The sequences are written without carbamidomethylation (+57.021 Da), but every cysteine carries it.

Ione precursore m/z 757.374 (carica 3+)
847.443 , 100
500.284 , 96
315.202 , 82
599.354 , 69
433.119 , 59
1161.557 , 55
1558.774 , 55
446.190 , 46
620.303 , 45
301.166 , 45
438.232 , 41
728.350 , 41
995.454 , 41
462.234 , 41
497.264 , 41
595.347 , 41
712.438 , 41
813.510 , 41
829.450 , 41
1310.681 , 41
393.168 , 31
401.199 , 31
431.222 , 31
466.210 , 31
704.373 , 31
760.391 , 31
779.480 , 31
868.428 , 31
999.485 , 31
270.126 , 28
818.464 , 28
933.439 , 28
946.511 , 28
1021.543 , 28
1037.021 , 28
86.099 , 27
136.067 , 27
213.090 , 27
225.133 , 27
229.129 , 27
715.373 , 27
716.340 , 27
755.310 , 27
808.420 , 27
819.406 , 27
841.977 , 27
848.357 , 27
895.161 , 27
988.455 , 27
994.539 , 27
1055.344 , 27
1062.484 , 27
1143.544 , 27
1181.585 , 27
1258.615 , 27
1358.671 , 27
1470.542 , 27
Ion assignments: 315.202 [y3 +PAK]; 500.284 [y5 +GQ]; 599.354 [y6 +V]; 712.438 [y7 +L]; 595.347 [b6-H3PO4]; 829.450 [b8-H3PO4]; 86.099 [immonium L/I]
Candidate peptides:
#1 TT(+79.97)PSIIAYTQDGETLVGQPAK: doubtful, 35%
#2 TTPS(+79.97)IIAYTQDGETLVGQPAK: doubtful, 30%
#3 T(+79.97)TPSIIAYTQDGETLVGQPAK: doubtful, 20%
Protein: Chaperone protein DnaK (dnaK, P0A6Z0)
Position in protein: 35-55
Protein's organism: Escherichia coli
Precursor neutral mass: 2269.100 Da

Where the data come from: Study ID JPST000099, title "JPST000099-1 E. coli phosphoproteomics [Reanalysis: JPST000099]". Sample origin: Escherichia coli. Sample conditions: extract: phosphopeptide enrichment. Proteolysis: trypsin. Tandem mass spectra were obtained on TripleTOF 5600.